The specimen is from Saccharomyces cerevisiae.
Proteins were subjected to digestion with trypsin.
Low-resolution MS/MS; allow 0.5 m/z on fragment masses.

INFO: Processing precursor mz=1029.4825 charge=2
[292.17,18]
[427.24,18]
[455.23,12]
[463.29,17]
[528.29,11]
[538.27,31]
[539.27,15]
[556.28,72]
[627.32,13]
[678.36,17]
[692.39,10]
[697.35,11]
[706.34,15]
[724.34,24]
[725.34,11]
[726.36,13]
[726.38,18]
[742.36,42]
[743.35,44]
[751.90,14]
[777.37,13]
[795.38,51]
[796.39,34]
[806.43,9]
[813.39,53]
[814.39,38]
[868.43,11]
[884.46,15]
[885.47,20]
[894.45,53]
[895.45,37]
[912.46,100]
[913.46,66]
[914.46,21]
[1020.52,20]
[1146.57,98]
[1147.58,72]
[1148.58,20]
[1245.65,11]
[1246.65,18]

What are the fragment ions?
463.29,y4
692.39,y6
806.43,y7
1146.57,y10
1245.65,y11
751.90,y13^2
292.17,b3
455.23,b4
556.28,b5
742.36,b6
813.39,b7
912.46,b8
538.27,b5-18
724.34,b6-18
795.38,b7-18
894.45,b8-18
427.24,a4
528.29,a5
884.46,a8
1020.52,prec-18^2
539.27,b5-18 13C
725.34,b6-18 13C
895.45,b8-18 13C
913.46,b8 13C
1147.58,y10 13C

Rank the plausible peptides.
SFGYTWAVPNENTQNTTK, probability 99%

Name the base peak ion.
It is b8 at m/z 912.46: the first 8 residues (SFGYTWAV), charge 1+.